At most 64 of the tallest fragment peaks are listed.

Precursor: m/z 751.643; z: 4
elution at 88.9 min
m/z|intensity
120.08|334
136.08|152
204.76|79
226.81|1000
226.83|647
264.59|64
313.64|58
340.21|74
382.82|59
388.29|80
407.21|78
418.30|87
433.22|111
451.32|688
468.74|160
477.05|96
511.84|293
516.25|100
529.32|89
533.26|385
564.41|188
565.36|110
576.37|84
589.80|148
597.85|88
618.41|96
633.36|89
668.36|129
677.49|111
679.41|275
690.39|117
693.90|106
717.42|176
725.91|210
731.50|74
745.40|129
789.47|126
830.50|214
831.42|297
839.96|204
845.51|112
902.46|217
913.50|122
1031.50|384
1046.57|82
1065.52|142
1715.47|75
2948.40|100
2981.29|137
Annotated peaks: y1 +K(tmtpro) = 451.32; y3 +HE = 717.42; y4 +L = 830.50; y8(2+) = 597.85; y9(2+) +A = 633.36; y10(2+) +N = 690.39; y11(2+) +A = 725.91; y13(2+) +DL = 839.96; y14(2+) +F = 913.50; b3 +(tmtpro)-EFS = 668.36; b4 +Y = 831.42; b5 +A = 902.46; b6 +E = 1031.50; imm F = 120.08; imm Y = 136.08
Peptide matches: {"(tmtpro)-EFSYAEFFDLANAGAHVLHEK(tmtpro)": "99%"}
Mods: a TMTpro tag on the N-terminus and a TMTpro tag on K21; Matched intensity: 38%; Backbone bonds with an ion: 13 of 20; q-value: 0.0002; Species: Bdellovibrio bacteriovorus; Neutral mass: 3002.543 Da; Order not fixed by the main ion series: E1-S3, D9-L10, G14-V17, H19-E20

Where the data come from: Organism of origin: Bdellovibrio bacteriovorus HD100. Recorded for this sample: strain: HD100 and K-12 MG1655; material: cell pellet; genotype: wild type; medium: Ca/HEPES buffer. Proteins were digested with trypsin. Spectra were acquired on Orbitrap Fusion Lumos.